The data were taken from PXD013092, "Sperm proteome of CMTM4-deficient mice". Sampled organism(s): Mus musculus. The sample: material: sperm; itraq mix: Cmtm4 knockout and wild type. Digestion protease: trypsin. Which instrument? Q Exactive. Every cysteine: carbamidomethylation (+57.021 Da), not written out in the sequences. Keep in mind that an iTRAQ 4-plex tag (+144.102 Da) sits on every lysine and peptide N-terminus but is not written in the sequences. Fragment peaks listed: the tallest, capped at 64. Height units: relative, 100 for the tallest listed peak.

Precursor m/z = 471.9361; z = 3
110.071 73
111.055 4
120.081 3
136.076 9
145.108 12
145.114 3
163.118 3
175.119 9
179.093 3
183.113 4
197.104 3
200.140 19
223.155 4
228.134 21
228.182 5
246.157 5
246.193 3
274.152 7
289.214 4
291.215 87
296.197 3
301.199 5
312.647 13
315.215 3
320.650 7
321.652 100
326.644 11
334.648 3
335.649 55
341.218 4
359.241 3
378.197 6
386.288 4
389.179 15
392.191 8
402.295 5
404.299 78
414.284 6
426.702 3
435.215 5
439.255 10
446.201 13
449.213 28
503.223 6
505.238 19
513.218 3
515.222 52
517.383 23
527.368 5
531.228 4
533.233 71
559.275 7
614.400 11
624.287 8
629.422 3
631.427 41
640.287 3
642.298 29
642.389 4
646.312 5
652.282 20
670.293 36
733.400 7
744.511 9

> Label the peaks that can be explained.
291.22 (y1), 404.30 (y2), 517.38 (y3), 631.43 (y4), 744.51 (y5), 274.15 (b1), 389.18 (b2), 446.20 (b3), 533.23 (b4), 670.29 (b5), 335.65 (b5^2), 392.19 (b6^2), 449.21 (b7^2), 386.29 (y2-H2O), 614.40 (y4-NH3), 515.22 (b4-H2O), 652.28 (b5-H2O), 326.64 (b5-H2O^2), 246.16 (a1), 505.24 (a4), 642.30 (a5), 200.14 (int(IN-CO)), 228.13 (int(IN)), 341.22 (int(INI)), 110.07 (immonium H), 145.11 (intact tag)

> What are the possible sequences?
  EDGSHINIIK [99%]

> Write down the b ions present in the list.
b1, b2, b3, b4, b5, b6 and b7.